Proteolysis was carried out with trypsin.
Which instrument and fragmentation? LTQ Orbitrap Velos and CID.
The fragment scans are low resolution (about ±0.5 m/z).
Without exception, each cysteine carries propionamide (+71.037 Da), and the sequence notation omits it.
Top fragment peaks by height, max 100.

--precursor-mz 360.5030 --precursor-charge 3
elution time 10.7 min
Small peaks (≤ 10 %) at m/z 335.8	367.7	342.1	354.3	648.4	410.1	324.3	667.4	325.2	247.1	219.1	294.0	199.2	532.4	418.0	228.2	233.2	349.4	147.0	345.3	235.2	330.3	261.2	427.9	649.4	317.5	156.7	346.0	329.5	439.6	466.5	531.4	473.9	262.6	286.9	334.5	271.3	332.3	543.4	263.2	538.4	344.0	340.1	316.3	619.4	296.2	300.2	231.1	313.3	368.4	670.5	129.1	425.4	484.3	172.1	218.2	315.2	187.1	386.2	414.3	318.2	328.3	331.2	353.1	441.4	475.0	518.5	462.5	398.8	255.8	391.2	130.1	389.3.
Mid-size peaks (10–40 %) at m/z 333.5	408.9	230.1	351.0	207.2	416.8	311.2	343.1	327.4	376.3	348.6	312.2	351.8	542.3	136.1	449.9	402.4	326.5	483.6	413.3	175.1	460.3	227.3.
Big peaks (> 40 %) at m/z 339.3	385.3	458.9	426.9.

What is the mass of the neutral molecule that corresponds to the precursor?
Neutral mass: 1078.487 Da; formula: (m/z − 1.00728) × 3.

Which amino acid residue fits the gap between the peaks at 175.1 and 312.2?
The observed gap, 137.1, agrees with the residue mass of histidine (H), 137.1.

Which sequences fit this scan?
YM[+15.9949]VQETHR (prob. 0.99)

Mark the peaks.
imm Y (136.1), y1 (175.1), y3++ (207.2), b2 (311.2), y2 (312.2), y5++ (335.8), y6++ (385.3), b3 (410.1), y3 (413.3), y3 M+1 (414.3), y7-H2O++ (449.9), y7++ (458.9), y4 (542.3), y4 M+1 (543.4), b5 (667.4)

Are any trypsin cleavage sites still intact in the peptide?
It has none.

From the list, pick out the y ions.
y1, y2, y3, y4, y5, y6 and y7.

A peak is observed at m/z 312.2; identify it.
Ion y2 is the peak at m/z 312.2: the last 2 residues (HR), charge 1+.